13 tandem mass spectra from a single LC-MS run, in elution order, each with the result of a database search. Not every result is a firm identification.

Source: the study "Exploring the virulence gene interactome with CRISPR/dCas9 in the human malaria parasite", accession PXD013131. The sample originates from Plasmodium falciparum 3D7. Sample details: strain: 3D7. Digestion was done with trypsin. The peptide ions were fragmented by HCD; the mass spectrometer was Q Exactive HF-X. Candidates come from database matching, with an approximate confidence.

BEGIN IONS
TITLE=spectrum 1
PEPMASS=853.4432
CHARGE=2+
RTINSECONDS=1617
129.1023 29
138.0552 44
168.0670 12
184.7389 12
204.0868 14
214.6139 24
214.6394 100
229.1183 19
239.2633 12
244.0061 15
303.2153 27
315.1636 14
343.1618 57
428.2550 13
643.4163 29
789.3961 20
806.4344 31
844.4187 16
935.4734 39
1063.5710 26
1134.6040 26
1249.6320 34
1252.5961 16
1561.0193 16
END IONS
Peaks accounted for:
ion	m/z
y2 +RK	303.22
y7	806.43
y8 +E	935.47
y9 +K	1063.57
y10 +A	1134.60
y11 +D	1249.63
b2 +LD	229.12
b3 +N	343.16
y1-H2O	129.10
y7-NH3	789.40
a3	315.16
p-NH3²⁺	844.42
Peptide candidates:
1. LDNIDAKETSTVDRK selected as M+1	high

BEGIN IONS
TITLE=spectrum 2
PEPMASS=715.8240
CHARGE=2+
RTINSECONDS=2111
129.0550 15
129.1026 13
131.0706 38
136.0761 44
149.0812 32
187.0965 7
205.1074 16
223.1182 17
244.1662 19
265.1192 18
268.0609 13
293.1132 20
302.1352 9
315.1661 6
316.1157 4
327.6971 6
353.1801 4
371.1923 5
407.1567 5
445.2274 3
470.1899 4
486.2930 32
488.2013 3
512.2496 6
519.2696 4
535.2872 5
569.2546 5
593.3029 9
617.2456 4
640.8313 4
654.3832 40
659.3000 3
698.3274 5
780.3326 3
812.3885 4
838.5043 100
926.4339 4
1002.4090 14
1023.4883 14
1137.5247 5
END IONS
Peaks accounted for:
ion	m/z
y2 +PK	244.17
y4 +YQ	535.29
y6 +NY	812.39
y7 +N	926.43
y8 +P	1023.49
y8²⁺	512.25
y9 +N	1137.52
b2 +YE	293.11
b3 +N	407.16
y1-H2O	129.10
a2	265.12
int(PNNYYQ)	780.33
immonium Y	136.08
Peptide candidates:
1. YENPNNYYQPK selected as M+1	high

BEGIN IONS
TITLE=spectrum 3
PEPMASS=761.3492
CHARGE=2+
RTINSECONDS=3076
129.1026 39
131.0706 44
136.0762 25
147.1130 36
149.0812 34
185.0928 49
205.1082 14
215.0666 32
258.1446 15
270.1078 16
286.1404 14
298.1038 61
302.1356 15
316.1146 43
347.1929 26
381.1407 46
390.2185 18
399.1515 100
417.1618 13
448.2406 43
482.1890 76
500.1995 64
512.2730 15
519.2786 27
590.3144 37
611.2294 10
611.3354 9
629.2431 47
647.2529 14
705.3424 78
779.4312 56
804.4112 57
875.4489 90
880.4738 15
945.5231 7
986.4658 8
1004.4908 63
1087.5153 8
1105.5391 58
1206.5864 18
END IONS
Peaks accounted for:
ion	m/z
y1 +K	147.11
y3 +AE	347.19
y4 +T	448.24
y5 +A	519.28
y6 +A	590.31
y7 +D	705.34
y8 +V	804.41
y9 +A	875.45
y10 +E	1004.49
y11 +T	1105.54
y12 +T	1206.59
b2 +(+27.99)-GE	215.07
b3 +T	316.11
b4 +T	417.16
b6 +TE	647.25
y1-H2O	129.10
y2-H2O	258.14
b3-H2O	298.10
b4-H2O	399.15
b5-H2O	500.20
b6-H2O	629.24
int(AVD)	286.14
int(TEA)	302.14
Peptide candidates:
1. (+27.99)-GETTTEAVDAATAEK	fairly high

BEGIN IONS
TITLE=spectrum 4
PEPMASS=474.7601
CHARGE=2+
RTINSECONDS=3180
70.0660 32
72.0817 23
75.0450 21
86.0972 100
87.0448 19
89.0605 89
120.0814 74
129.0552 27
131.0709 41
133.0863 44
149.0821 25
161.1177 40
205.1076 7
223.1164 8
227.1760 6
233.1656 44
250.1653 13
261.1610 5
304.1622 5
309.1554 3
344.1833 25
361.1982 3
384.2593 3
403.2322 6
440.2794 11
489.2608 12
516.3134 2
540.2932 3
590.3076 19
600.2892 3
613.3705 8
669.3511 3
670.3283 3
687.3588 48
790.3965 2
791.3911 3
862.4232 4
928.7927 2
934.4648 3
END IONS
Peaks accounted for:
ion	m/z
y2 +WR	361.20
y3 +Q	489.26
y4 +T	590.31
y5 +P	687.36
y5²⁺	344.18
b2 +LF	261.16
y5-H2O	669.35
y5-NH3	670.33
a2	233.17
immonium P	70.07
immonium L/I	86.10
immonium F	120.08
Peptide candidates:
1. LFPTQWR selected as M+1	fairly high

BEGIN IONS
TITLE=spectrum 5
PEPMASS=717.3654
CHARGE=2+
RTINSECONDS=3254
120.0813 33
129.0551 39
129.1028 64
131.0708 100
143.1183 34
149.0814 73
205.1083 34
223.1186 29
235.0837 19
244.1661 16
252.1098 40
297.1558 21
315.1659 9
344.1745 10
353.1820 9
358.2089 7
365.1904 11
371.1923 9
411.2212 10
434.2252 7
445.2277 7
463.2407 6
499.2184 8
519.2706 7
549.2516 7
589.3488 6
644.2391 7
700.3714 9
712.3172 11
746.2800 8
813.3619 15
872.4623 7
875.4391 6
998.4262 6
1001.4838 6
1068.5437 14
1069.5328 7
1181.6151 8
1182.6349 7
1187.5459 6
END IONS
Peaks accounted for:
ion	m/z
y2 +PK	244.17
y3 +N	358.21
y9	1068.54
y10 +I	1181.62
b2 +NH	252.11
b3 +I	365.19
y1-H2O	129.10
b2-NH3	235.08
immonium F	120.08
Peptide candidates:
1. NHISTDFLFNPK selected as M+1	medium

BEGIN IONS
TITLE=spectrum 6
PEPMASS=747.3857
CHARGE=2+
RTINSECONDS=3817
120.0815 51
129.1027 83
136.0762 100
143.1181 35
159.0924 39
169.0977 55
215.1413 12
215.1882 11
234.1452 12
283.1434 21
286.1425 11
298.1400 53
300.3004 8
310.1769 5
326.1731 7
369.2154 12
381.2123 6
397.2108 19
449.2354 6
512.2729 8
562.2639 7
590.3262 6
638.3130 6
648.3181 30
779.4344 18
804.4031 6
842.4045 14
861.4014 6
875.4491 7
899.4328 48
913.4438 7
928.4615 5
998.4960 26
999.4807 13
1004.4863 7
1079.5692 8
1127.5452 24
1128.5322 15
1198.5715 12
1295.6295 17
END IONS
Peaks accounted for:
ion	m/z
y2 +SK	234.15
y3 +F	381.21
y6 +EGA	638.31
y8 +GF	842.40
y9 +G	899.43
y10 +V	998.50
y11 +E	1127.55
y12 +A	1198.57
y13 +P	1295.63
y13²⁺	648.32
y1-H2O	129.10
int(EVG)	286.14
int(PAE)	298.14
int(VPAE)	397.21
immonium F	120.08
Peptide candidates:
1. VVPAEVGGFEGAFSK	high

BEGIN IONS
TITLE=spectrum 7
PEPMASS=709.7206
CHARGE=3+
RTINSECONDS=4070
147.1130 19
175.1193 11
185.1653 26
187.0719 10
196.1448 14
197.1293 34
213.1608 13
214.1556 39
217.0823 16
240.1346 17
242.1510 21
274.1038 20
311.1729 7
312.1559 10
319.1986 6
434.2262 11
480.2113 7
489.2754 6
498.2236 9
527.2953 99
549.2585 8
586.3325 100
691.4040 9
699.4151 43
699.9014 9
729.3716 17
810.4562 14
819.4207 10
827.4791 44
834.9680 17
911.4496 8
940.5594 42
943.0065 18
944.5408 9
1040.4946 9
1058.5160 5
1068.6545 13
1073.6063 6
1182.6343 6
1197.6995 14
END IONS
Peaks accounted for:
ion	m/z
y1 +R	175.12
y4 +SNL	489.28
y5 +P	586.33
y6 +L	699.42
y7 +Q	827.48
y8 +L	940.56
y9 +K	1068.65
y10 +E	1197.70
y15²⁺	834.97
y17²⁺ +SE	943.01
b2 +QL	242.15
y7-NH3	810.46
b3-H2O	311.17
b3-NH3	312.16
b5-NH3	498.22
b9-H2O	911.45
b10-H2O	1040.49
a2	214.16
int(EG)	187.07
int(SE)	217.08
int(SEG)	274.10
Peptide candidates:
1. QLSEGVDSIEKLQLPSNLR selected as M+1	high

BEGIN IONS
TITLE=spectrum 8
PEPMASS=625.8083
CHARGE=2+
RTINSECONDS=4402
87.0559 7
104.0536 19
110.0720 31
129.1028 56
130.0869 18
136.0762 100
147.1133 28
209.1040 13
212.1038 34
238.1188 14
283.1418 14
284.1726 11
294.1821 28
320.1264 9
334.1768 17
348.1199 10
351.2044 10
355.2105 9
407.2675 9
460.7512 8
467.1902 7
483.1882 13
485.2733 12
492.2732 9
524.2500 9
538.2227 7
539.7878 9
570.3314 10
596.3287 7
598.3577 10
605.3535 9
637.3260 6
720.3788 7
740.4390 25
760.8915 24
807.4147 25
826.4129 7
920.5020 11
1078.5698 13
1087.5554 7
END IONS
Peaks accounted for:
ion	m/z
y1 +K	147.11
y2 +F	294.18
y3 +I	407.27
y4 +Y	570.33
y6 +GL	740.44
y9 +DS(-18.01)Y	1087.56
b3 +YDS(-18.01)	348.12
y1-H2O	129.10
y1-NH3	130.09
a3	320.13
int(YGL)	334.18
immonium Y	136.08
Peptide candidates:
1. YDS(-18.01)YGLYIFK	low
2. YD(-18.01)SYGLYIFK	very low

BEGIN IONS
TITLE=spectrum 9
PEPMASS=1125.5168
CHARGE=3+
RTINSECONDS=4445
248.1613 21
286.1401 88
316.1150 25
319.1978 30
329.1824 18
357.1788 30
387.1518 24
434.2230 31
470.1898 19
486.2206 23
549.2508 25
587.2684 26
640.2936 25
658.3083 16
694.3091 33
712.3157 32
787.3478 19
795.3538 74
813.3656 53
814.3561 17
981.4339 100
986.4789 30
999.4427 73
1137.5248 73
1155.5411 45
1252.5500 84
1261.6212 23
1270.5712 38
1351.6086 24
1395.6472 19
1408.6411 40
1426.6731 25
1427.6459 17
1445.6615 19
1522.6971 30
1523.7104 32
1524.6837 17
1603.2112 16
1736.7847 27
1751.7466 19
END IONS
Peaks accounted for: no assignments
Peptide candidates: unassigned

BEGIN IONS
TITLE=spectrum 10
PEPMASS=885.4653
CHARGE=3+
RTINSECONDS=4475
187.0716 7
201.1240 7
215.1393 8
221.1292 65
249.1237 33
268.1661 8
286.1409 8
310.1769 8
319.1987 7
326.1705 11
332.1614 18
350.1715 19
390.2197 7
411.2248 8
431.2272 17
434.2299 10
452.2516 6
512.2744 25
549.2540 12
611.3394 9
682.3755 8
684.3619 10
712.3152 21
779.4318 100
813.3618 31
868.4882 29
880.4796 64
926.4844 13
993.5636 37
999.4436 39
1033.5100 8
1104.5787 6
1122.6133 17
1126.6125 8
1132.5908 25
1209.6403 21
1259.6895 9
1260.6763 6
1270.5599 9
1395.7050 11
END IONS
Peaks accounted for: no assignments
Peptide candidates: no peptide assigned

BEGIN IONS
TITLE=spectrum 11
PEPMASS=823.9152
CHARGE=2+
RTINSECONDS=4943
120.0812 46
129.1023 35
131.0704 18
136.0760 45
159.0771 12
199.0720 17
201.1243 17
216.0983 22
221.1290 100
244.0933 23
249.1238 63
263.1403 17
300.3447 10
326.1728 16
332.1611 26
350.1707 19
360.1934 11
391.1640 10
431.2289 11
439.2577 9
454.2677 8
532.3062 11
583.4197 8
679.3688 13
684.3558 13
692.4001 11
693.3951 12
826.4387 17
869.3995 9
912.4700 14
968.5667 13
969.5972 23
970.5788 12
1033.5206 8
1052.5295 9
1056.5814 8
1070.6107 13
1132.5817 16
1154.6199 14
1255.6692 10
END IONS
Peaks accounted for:
ion	m/z
y5	532.31
y6 +F	679.37
y7 +F	826.44
y10 +NTL	1154.62
y11 +T	1255.67
b2 +NE	244.09
b3 +F	391.16
y1-H2O	129.10
a2	216.10
immonium F	120.08
Peptide candidates:
1. NEFTNTLFFNTLGK selected as M+1	fairly high

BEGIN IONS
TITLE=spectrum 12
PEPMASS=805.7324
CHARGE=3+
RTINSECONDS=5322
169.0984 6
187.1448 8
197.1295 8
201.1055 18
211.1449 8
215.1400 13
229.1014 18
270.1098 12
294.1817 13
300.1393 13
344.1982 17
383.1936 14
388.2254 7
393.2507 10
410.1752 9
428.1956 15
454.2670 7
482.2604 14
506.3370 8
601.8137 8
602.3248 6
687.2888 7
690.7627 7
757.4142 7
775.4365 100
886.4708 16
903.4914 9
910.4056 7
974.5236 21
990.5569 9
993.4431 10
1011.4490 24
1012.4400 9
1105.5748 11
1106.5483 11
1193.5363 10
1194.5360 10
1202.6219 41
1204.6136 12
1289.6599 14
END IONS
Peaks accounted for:
ion	m/z
y2 +FK	294.18
y3 +V	393.25
y3²⁺	197.13
y4 +L	506.34
y7 +PGD	775.44
y7²⁺	388.23
y8 +Q	903.49
y9 +A	974.52
y10 +M	1105.57
y11 +P	1202.62
y11²⁺	601.81
y12 +S	1289.66
b2 +IT	215.14
b9	1011.45
y7-H2O	757.41
y8-NH3	886.47
b3-H2O	344.20
b9-H2O	993.44
b11-H2O	1193.54
b11-NH3	1194.54
a2	187.14
int(PM-CO)	201.11
int(PM)	229.10
int(PGD)	270.11
int(PMA)	300.14
int(PGDL)	383.19
int(PMAQ)	428.20
int(PGDLV)	482.26
Peptide candidates:
1. ITFYGEGDQLSPMAQPGDLVFK selected as M+2	high

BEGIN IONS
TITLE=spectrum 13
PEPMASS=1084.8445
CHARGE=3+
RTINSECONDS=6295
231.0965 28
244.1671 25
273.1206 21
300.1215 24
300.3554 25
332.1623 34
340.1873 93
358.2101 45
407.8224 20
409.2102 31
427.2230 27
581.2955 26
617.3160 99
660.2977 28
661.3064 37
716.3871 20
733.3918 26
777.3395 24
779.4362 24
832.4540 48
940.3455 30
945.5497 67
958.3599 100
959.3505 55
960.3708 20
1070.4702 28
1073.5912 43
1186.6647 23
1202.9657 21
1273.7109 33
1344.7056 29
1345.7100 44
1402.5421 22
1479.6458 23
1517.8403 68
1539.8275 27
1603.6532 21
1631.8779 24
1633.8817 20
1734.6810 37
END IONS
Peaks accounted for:
ion	m/z
y2 +PK	244.17
y3 +N	358.21
y6 +DFI	733.39
y7 +V	832.45
y8 +I	945.55
y9 +Q	1073.59
y10 +I	1186.66
y11 +S	1273.71
y13 +PF	1517.84
y14 +N	1631.88
b8	958.36
b15	1734.68
b8-H2O	940.35
b12-H2O	1402.54
int(PDS)	300.12
int(PFS)	332.16
Peptide candidates:
1. ENEHDEGFPDSYSINPFSIQIVDFINPK selected as M+1	fairly high